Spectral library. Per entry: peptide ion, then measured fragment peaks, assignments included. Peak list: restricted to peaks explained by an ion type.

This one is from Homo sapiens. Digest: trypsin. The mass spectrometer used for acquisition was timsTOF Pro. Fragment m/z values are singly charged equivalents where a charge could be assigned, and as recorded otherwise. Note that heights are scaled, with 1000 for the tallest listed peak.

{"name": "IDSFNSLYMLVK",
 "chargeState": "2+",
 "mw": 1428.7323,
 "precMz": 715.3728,
 "mz": [298.13, 315.16, 316.15, 359.26, 464.17, 490.31, 577.26, 647.27, 653.37, 664.29, 766.46, 853.48, 967.52, 1114.61, 1183.63, 1201.63, 1316.67, 1429.74],
 "int": [147, 225, 186, 255, 90, 311, 119, 124, 589, 87, 533, 485, 1000, 356, 88, 377, 127, 333],
 "label": ["b3-H2O", "NSL internal", "b3", "y3", "DSFN internal", "y4", "b5", "b6-NH3", "y5", "b6", "y6", "y7", "y8", "y9", "y10-H2O", "y10", "y11", "parent"]}
ID confidence: 99%

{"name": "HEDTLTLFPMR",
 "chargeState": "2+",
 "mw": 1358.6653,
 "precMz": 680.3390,
 "mz": [267.11, 382.14, 403.21, 483.18, 550.27, 578.26, 596.27, 663.36, 697.31, 764.41, 859.49, 1093.57, 1222.62, 1359.67],
 "int": [24, 41, 18, 34, 24, 19, 40, 26, 16, 24, 23, 51, 24, 1000],
 "label": ["b2", "b3", "y3", "b4", "y4", "b5-H2O", "b5", "y5", "b6", "y6", "y7-H2O", "y9", "y10", "parent"]}
ID confidence: 99%

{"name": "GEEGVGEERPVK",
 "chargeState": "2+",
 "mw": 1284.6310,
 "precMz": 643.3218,
 "mz": [316.12, 457.26, 499.33, 541.29, 628.38, 757.43, 814.45, 943.42, 970.52],
 "int": [219, 215, 181, 189, 268, 193, 1000, 113, 512],
 "label": ["b3", "y8²⁺", "y4", "y10-H2O²⁺", "y5", "y6", "y7", "b9", "y9"]}
ID confidence: 99%